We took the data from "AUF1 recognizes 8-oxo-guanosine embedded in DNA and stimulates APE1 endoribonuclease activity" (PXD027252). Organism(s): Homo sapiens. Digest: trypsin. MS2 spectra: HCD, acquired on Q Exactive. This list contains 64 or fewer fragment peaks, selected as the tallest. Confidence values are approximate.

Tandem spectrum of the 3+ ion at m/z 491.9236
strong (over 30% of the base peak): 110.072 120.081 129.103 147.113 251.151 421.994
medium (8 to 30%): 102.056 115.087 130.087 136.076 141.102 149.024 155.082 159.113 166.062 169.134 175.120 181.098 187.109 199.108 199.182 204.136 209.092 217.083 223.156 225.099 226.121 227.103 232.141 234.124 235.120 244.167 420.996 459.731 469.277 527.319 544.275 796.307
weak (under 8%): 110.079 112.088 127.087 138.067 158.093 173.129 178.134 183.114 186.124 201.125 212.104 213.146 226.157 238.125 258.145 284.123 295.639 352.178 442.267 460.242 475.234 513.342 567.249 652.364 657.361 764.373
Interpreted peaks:
147.113,y1
204.136,y2
544.275,y6
657.361,y7
251.151,b2
352.178,b6++
129.103,y1-H2O
130.087,y1-NH3
186.124,y2-H2O
187.109,y2-NH3
223.156,a2
212.104,int(GGP)
284.123,int(GPE)
102.056,imm(E)
110.072,imm(H)
Call: LHISHDNIGGPEGK, 0.90
Mods: none
Monoisotopic mass: 1472.7372 Da
Mass error: +8.0 ppm
Explained intensity: 39%
Bonds covered: 6 of 13
Neutral mass: 1472.749 Da
Residues whose order the peaks leave open: L1-H2, I3-D6, G9-E12